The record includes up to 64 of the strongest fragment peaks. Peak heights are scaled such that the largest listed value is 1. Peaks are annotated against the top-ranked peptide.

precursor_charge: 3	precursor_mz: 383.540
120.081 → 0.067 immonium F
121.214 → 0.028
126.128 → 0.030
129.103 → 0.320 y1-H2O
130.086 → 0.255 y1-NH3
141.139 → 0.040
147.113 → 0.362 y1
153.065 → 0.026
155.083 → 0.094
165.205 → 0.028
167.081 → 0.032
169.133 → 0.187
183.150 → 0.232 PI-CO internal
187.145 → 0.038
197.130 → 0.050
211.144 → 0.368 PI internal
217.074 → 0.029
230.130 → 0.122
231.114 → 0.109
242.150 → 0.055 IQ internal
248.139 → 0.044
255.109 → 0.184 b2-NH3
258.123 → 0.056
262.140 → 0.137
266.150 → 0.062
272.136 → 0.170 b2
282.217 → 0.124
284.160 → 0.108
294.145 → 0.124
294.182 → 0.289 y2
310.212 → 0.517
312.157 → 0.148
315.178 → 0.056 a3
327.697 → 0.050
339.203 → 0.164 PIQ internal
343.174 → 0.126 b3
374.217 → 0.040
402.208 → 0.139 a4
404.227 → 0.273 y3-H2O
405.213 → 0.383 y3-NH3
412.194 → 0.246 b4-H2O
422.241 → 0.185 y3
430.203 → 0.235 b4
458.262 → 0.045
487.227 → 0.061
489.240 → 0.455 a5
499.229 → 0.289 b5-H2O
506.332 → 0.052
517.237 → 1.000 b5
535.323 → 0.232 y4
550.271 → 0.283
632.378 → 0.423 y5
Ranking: {"DRASSPIQFK": "confident"}
Modified residues: none; Calculated monoisotopic mass: 1147.5986 Da; Intensity explained: 71%; Cleavages seen: 8 of 9; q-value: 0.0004; Measured neutral mass: 1147.598 Da

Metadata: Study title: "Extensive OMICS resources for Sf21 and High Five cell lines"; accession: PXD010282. Species in the dataset: Spodoptera frugiperda and Trichoplusia ni. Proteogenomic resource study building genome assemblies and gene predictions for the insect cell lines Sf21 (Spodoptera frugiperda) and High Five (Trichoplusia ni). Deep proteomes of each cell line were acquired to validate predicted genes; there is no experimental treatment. The enzyme used for digestion was trypsin. Fragments with a clear isotope pattern were recalculated as singly charged ions.